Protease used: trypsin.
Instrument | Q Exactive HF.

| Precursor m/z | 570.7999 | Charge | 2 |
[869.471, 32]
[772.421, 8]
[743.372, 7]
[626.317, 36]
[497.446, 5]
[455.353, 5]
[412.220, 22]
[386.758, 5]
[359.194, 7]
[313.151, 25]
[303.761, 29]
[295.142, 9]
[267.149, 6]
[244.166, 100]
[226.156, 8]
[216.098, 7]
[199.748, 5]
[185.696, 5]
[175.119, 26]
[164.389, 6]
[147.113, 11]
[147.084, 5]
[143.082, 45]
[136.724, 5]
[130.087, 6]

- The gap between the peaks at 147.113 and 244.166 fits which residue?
  A residue mass of 97.053, that of proline (P), matches the observed gap of 97.053.

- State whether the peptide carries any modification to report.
  None.

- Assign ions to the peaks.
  [(244.166, "y2"), (143.082, "b2"), (626.317, "internal-PSQVVD"), (869.471, "y8"), (313.151, "internal-PSQ"), (412.220, "internal-PSQV"), (147.113, "y1"), (295.142, "internal-PSQ-H2O"), (772.421, "y7"), (226.156, "y2-H2O"), (216.098, "internal-SQ"), (359.194, "y3"), (130.087, "y1-NH3")]

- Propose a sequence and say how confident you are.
  AAEPSQVVDPK
Match probability: 99%

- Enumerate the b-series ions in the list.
  b2.

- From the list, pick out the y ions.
  y1, y2, y3, y7 and y8.